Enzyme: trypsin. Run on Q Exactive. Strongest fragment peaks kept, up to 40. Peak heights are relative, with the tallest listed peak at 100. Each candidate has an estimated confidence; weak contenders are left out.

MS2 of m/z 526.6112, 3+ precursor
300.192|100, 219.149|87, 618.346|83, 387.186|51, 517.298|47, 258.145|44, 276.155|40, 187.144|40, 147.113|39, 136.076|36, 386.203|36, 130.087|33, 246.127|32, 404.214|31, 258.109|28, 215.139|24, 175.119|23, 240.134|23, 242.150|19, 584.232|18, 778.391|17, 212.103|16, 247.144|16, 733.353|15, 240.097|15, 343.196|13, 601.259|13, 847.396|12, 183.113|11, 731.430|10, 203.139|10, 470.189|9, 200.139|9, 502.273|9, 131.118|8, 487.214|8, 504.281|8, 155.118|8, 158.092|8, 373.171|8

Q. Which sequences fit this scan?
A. FVKEDNNLTLQEK, probability 99%

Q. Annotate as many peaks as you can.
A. 147.113 -> y1 | 276.155 -> y2 | 404.214 -> y3 | 517.298 -> y4 | 618.346 -> y5 | 731.430 -> y6 | 247.144 -> b2 | 504.281 -> b4 | 733.353 -> b6 | 847.396 -> b7 | 130.087 -> y1-NH3 | 258.145 -> y2-H2O | 386.203 -> y3-H2O | 387.186 -> y3-NH3 | 219.149 -> a2 | 187.144 -> int. LT-CO | 215.139 -> int. LT | 240.097 -> int. QE-H2O | 242.150 -> int. LQ | 258.109 -> int. QE | 343.196 -> int. TLQ | 373.171 -> int. KED | 487.214 -> int. KEDN

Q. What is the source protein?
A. Ras GTPase-activating-like protein IQGAP1 (IQGAP1, A0A3Q2HXB2), residues 1635 to 1647 (shared; other genes: 1).

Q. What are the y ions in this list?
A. y1, y2, y3, y4, y5 and y6.